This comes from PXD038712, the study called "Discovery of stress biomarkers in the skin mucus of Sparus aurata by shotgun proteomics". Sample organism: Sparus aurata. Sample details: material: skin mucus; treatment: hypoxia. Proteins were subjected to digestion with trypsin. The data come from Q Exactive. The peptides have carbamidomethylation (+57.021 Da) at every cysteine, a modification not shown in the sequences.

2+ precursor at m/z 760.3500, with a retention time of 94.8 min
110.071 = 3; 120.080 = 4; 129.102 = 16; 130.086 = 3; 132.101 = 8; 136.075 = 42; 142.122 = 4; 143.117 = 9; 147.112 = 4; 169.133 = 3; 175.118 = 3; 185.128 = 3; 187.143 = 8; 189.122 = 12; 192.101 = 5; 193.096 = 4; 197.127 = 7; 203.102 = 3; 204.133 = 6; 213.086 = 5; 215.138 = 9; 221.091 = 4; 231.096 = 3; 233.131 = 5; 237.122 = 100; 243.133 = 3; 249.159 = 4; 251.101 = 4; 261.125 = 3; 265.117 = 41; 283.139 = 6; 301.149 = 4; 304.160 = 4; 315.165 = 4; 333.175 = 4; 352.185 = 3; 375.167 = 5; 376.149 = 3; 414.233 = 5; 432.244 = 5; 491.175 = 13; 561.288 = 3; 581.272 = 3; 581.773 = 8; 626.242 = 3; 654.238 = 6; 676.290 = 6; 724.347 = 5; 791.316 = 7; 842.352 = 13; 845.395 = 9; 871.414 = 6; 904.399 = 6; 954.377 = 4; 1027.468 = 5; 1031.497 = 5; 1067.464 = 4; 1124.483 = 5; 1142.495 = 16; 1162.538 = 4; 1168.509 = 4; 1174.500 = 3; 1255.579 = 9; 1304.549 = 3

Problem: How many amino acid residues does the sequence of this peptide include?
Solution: Number of residues: 13.

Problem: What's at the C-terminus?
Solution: L/I (leucine or isoleucine).

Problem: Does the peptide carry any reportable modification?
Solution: Yep: deamidation on N4.

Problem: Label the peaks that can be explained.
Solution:
* 132.101 = y(1) +L
* 189.122 = y(2) +G
* 352.185 = y(3) +Y
* 842.352 = y(7)
* 1027.468 = y(9) +GK
* 1142.495 = y(10) +N[Deamidated]
* 1255.579 = y(11) +I
* 265.117 = b(2) +TY
* 1168.509 = b(10)
* 1124.483 = y(10)-H2O
* 237.122 = a(2)
* 193.096 = int(YG-CO)
* 213.086 = int(PD)
* 221.091 = int(YG)
* 301.149 = int(N[Deamidated]GK)
* 376.149 = int(PDY)
* 414.233 = int(IN[Deamidated]GK)
* 491.175 = int(PDYD)
* 654.238 = int(PDYDY)
* 136.075 = imm. Y

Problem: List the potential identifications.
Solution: TYIN[Deamidated]GKPDYDYGL [high]

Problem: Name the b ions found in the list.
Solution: b2 and b10.